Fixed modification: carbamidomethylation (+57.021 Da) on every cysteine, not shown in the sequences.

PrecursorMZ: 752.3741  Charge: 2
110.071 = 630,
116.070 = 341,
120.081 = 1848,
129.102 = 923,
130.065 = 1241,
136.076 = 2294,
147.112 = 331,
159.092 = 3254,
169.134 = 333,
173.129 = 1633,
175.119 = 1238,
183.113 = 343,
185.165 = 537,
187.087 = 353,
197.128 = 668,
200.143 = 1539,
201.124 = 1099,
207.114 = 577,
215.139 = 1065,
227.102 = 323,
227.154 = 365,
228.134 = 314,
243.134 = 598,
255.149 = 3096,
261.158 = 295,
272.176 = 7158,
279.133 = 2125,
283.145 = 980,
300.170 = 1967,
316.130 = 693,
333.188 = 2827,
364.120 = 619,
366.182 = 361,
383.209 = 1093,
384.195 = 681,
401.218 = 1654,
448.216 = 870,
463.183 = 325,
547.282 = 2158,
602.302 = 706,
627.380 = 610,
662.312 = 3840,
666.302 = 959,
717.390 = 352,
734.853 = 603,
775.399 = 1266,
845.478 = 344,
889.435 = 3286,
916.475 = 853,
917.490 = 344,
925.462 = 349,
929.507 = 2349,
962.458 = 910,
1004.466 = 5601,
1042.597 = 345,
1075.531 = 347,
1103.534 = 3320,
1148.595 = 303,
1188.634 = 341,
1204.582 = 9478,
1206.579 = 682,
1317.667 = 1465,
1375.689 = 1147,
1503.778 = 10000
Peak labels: 175.119 is y1; 333.188 is y3; 448.216 is y4; 547.282 is y5; 662.312 is y6; 775.399 is y7; 889.435 is y8; 1004.466 is y9; 1103.534 is y10; 1204.582 is y11; 1317.667 is y12; 300.170 is b2; 401.218 is b3; 383.209 is b3-H2O; 272.176 is a2; 173.129 is internal-TV-CO; 183.113 is internal-TV-H2O; 197.128 is internal-LT-H2O; 201.124 is internal-TV; 215.139 is internal-LT; 228.134 is internal-NI; 159.092 is immonium W
Likeliest peptide: WLTVDNIDVDTGR (99%)
Theoretical neutral mass: 1502.7365 Da
Precursor error: -1.9 ppm
Matched intensity: 56%
Protein's organism: Sordaria macrospora
Measured neutral mass: 1502.734 Da
Stretches of unproven order: T11-G12

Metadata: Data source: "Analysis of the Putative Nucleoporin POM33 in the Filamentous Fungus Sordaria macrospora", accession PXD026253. Sample from Sordaria macrospora. Sample details: material: mycelium; medium: biomalt maize medium (BMM), liquid; time: 3 days growth; extract: anti-TagRFP-T pulldown, in-gel tryptic digest. Proteins were proteolysed with trypsin. Note that the instrument was Q Exactive HF. Fragment peaks have been charge-reduced to 1+ wherever their charge could be determined.